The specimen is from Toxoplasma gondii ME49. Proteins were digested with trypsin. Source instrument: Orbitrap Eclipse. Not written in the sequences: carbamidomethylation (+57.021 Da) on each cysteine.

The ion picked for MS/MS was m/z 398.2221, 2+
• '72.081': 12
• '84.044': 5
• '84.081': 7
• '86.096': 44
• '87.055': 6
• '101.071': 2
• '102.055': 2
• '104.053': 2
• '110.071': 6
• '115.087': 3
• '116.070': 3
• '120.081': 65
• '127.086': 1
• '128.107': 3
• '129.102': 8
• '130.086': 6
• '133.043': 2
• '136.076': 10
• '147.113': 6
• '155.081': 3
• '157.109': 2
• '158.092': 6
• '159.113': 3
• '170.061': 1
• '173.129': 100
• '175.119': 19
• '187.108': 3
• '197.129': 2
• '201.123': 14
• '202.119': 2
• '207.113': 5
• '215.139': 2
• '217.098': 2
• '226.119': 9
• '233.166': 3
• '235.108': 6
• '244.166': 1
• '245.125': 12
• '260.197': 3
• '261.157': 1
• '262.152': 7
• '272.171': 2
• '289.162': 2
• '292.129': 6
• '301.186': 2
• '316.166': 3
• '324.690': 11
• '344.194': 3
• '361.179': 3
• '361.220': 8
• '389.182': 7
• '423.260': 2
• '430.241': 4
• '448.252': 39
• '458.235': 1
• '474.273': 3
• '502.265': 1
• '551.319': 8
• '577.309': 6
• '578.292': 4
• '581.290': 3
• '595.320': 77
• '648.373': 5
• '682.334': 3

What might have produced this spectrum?
SLFSVSR
Match confidence: 0.99

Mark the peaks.
imm(V) at 72.081, imm(L/I) at 86.096, imm(F) at 120.081, y1-H2O at 157.109, y1-NH3 at 158.092, int. SV-CO at 159.113, a2 at 173.129, y1 at 175.119, int. SV at 187.108, b2 at 201.123, int. FS-CO at 207.113, int. FS-H2O at 217.098, int. FS at 235.108, y2-NH3 at 245.125, y2 at 262.152, y5-H2O++ at 289.162, y3-NH3 at 344.194, y3 at 361.220, y4-H2O at 430.241, y4 at 448.252, y5-H2O at 577.309, y5-NH3 at 578.292, y5 at 595.320

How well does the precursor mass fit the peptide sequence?
Theoretical m/z 398.2216; mass error +1.2 ppm.